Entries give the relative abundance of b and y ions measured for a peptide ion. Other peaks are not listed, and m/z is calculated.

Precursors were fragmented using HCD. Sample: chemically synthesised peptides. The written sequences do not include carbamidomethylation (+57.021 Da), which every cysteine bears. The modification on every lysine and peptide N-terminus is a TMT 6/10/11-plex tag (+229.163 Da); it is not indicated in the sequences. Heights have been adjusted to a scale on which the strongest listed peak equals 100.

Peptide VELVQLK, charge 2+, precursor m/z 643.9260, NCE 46
329.239 36 b1+
376.276 31 y1+
458.281 100 b2+
489.360 19 y2+
571.365 52 b3+
617.418 13 y3+
670.434 22 b4+
716.487 7 y4+
798.492 11 b5+
829.571 3 y5+
958.613 2 y6+

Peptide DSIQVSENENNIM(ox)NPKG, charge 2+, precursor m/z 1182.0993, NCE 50
345.197 89 b1+
432.229 100 b2+
433.297 10 y2+
530.350 37 y3+
545.313 45 b3+
644.393 4 y4+
673.372 50 b4+
772.440 9 b5+
859.472 4 b6+
988.515 2 b7+
1102.558 1 b8+

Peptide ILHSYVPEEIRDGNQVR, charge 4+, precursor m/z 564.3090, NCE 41
175.119 38 y1+
274.187 3 y2+
297.202 51 b3++
340.718 46 b4++
343.254 49 b1+
422.250 7 b5++
422.723 2 y7++
438.225 3 y11+++
456.338 100 b2+
471.784 2 b6++
479.265 27 y8++
516.289 3 y4+
543.786 14 y9++
573.310 27 y5+
593.397 13 b3+
608.307 17 y10++
618.330 1 b14+++
656.834 74 y11++
680.429 12 b4+
688.337 13 y6+
706.368 14 y12++
787.900 9 y13++
831.416 13 y14++
843.493 4 b5+
1312.660 1 y11+

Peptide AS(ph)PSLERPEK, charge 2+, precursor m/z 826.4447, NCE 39
301.207 44 b1+
376.276 50 y1+
444.261 4 y5++
468.206 6 b2+
505.318 4 y2+
592.845 75 y8++
602.371 100 y3+
758.472 24 y4+
887.515 11 y5+
1000.599 7 y6+
1087.631 5 y7+
1184.684 63 y8+